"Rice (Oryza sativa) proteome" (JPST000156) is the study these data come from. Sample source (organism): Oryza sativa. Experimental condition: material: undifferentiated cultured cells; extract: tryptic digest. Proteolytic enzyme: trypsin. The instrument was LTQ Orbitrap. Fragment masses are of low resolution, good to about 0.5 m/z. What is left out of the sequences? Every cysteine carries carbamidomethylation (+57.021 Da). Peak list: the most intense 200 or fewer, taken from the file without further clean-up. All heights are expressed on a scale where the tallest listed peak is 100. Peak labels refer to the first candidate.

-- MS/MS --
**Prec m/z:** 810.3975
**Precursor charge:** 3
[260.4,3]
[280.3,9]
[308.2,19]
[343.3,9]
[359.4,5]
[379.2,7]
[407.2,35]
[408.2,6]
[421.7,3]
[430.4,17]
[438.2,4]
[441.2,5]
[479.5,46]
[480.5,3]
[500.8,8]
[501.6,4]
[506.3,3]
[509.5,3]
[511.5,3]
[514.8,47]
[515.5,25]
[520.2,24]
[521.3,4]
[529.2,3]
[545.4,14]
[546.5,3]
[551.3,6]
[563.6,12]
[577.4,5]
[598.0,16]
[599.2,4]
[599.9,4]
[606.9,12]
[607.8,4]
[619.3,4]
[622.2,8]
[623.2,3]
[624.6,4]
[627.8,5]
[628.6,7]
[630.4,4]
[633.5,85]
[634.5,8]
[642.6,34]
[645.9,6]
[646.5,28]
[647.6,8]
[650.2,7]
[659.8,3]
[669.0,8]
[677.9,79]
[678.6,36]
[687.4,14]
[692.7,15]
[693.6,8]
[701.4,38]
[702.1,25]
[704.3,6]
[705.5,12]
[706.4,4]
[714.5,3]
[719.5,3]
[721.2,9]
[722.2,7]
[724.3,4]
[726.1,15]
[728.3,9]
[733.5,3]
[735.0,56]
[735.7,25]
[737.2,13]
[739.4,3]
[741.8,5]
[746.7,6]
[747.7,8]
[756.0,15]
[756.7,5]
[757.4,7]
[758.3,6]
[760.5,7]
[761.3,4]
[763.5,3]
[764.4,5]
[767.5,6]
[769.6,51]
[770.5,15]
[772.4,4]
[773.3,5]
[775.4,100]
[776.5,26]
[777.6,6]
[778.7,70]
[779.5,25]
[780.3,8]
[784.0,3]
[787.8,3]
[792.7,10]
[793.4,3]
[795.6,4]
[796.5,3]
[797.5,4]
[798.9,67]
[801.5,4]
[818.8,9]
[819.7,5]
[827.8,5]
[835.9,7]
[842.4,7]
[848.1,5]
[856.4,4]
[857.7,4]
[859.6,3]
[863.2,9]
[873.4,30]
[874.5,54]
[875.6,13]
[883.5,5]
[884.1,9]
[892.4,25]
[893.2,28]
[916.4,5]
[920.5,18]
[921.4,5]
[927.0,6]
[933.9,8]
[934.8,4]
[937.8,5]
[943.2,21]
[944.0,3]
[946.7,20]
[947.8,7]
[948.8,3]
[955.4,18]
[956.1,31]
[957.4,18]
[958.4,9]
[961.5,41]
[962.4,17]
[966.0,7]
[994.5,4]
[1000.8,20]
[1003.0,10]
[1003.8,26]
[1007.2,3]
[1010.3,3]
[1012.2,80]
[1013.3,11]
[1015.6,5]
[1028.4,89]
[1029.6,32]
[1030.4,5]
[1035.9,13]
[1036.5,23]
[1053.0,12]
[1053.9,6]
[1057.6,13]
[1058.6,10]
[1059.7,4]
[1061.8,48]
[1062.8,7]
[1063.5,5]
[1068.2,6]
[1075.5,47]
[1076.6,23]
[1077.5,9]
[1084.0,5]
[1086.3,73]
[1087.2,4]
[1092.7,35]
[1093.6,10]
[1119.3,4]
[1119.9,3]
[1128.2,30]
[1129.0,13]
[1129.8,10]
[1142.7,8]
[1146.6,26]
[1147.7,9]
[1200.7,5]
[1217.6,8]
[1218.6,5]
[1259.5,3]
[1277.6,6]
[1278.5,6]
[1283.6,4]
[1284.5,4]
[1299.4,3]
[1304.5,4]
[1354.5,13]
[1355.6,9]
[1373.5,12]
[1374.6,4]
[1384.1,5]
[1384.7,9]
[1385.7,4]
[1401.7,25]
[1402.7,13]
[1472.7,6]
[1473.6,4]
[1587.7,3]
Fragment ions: y4 430.4 | y5 545.4 | y6 646.5 | y7 775.4 | y8 874.5 | y9 961.5 | y10 1075.5 | y11 1146.6 | y12 1217.6 | y14 1401.7 | y14^2 701.4 | y15 1472.7 | y15^2 737.2 | y17^2 863.2 | y20^2 955.4 | y21^2 1012.2 | y22^2 1061.8 | b3 308.2 | b4 407.2 | b5 520.2 | b6 577.4 | b8 705.5 | b9 842.4 | b10 957.4 | b10^2 479.5 | b11 1028.4 | b11^2 514.8 | b12^2 563.6 | b13^2 606.9 | b14 1283.6 | b14^2 642.6 | b15^2 677.9 | b16^2 735.0 | b17^2 778.7 | b19^2 892.4 | b20^2 943.2 | b21^2 1000.8 | b22^2 1035.9 | b23^2 1092.7 | b24^2 1128.2 | y7-H2O 757.4 | y14-NH3 1384.7 | b8-H2O 687.4 | b13-H2O^2 598.0 | b14-H2O^2 633.5 | b17-H2O^2 769.6 | b20-H2O^2 933.9 | a3 or b6-H2O^2 280.3 | b4 isotope 408.2 | b5 isotope 521.3 | y5 isotope 546.5 | y6 isotope 647.6 | b8 isotope 706.4 | y7 isotope 776.5 | y8 isotope 875.6 | b10 isotope 958.4 | y9 isotope 962.4 | b11 isotope 1029.6 | y10 isotope 1076.6 | y11 isotope 1147.7 | y12 isotope 1218.6 | y14-NH3 isotope 1385.7 | y14 isotope 1402.7 | y15 isotope 1473.6
Top candidate: [+42.0106]-AGHVLGGAHDAPSAANSVETDALAR - secure
Elemental formula: C101H161N33O37
Mass error: -1.0 ppm
Matched intensity: 59%
Observed mass: 2428.171 Da
Order taken from the database: A1-H3, G7-A8